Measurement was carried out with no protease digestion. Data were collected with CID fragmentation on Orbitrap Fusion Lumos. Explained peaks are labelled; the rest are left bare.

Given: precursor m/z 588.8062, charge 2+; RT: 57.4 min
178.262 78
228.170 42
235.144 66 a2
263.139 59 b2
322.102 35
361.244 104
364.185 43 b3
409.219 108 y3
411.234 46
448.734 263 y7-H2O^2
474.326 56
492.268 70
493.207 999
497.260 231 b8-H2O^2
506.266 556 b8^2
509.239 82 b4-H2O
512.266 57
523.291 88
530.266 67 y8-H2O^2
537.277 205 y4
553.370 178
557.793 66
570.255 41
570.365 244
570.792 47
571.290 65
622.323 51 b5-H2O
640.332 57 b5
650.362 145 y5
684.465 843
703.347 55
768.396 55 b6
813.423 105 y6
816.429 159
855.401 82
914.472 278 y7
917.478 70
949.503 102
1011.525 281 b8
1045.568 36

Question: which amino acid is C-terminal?
F, that is, phenylalanine.

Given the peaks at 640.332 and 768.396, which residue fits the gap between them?
The gap comes to 128.064. The residue that fits is glutamine (Q), residue mass 128.059.

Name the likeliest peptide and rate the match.
1. VYTYIQSRF: near certain, 99%

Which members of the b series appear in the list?
b2, b3, b5, b6 and b8.

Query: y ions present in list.
y3, y4, y5, y6 and y7.